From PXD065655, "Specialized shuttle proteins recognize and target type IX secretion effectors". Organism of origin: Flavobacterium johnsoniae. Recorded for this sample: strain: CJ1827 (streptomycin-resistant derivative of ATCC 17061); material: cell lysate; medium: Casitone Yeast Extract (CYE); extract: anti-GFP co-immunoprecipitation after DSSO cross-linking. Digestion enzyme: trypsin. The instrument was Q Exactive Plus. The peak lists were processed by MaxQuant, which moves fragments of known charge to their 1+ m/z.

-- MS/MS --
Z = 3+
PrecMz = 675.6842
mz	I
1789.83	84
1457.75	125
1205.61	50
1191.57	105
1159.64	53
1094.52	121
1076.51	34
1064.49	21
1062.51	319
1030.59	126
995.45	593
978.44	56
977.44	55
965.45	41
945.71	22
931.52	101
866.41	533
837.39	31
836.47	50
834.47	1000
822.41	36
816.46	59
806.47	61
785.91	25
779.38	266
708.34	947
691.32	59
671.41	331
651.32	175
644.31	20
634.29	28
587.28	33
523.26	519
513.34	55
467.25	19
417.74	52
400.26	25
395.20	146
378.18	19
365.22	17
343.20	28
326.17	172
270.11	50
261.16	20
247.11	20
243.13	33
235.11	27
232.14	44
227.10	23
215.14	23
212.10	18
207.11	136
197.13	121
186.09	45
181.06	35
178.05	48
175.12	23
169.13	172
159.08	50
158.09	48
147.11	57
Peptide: KSLALSAYPVESAGQGAYGR
Probability: 99%
Lower-ranked matches: none found
Modified residues: none; Elemental formula: C89H141N25O29; Theoretical neutral mass: 2024.0327 Da; Cleavages seen: 14 of 19; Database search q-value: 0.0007; Observed mass: 2024.031 Da; Residues the ladder does not order: K1-A4, S6-A7, G16-A17
Identified fragments: y1-NH3 158.09; SA internal 159.08; PV-CO internal 169.13; y1 175.12; GQ internal 186.09; PV internal 197.13; AY-CO internal 207.11; y2 232.14; AY internal 235.11; PVE internal 326.17; ALSA internal 343.20; y3-NH3 378.18; y3 395.20; b4 400.26; b8 2+ 417.74; b5 513.34; y5 523.26; y12-H2O 2+ 587.28; y6-NH3 634.29; y6 651.32; b7 671.41; y7-NH3 691.32; y7 708.34; y8 779.38; b8-H2O 816.46; b8 834.47; y9 866.41; b9 931.52; y10-H2O 977.44; y10-NH3 978.44; y10 995.45; b10 1030.59; y11-H2O 1076.51; y11 1094.52; b11 1159.64; y12 1191.57